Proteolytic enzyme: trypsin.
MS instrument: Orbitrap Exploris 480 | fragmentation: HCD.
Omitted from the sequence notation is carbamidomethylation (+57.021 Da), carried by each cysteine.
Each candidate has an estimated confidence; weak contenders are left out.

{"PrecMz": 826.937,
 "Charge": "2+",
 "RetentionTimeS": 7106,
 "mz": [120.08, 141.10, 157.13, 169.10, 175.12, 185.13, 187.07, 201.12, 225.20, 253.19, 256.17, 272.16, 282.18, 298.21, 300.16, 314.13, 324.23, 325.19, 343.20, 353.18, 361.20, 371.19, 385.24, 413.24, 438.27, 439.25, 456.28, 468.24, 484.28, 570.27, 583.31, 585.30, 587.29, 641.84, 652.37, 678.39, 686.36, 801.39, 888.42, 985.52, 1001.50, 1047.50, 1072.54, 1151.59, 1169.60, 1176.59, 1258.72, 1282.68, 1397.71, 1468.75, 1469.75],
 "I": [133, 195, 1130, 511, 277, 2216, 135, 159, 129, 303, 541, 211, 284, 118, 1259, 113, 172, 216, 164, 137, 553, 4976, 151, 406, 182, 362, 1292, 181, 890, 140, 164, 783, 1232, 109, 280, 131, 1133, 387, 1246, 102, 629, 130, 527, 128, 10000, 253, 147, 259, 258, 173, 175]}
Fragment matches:
m/z 141.10: PA-CO internal
m/z 157.13: a2
m/z 169.10: PA internal
m/z 175.12: y1
m/z 185.13: b2
m/z 187.07: AD internal
m/z 201.12: LS internal
m/z 256.17: b3
m/z 272.16: ALS internal
m/z 282.18: IPA internal
m/z 300.16: LAD internal
m/z 343.20: a4
m/z 361.20: y2
m/z 371.19: b4
m/z 413.24: LADI internal
m/z 456.28: a5
m/z 484.28: b5
m/z 570.27: y4-NH3
m/z 583.31: PALSDV internal
m/z 585.30: y10(2+)
m/z 587.29: y4
m/z 641.84: y11(2+)
m/z 652.37: b7
m/z 686.36: y5
m/z 801.39: y6
m/z 888.42: y7
m/z 1001.50: y8
m/z 1072.54: y9
m/z 1151.59: y10-H2O
m/z 1169.60: y10
m/z 1282.68: y11
m/z 1397.71: y12
m/z 1468.75: y13
m/z 1469.75: y13 13C
Assignment: ALADIPALSDVPEWR - 0.99
Mods: none
Calculated mass: 1651.8570 Da
Matched intensity: 92%
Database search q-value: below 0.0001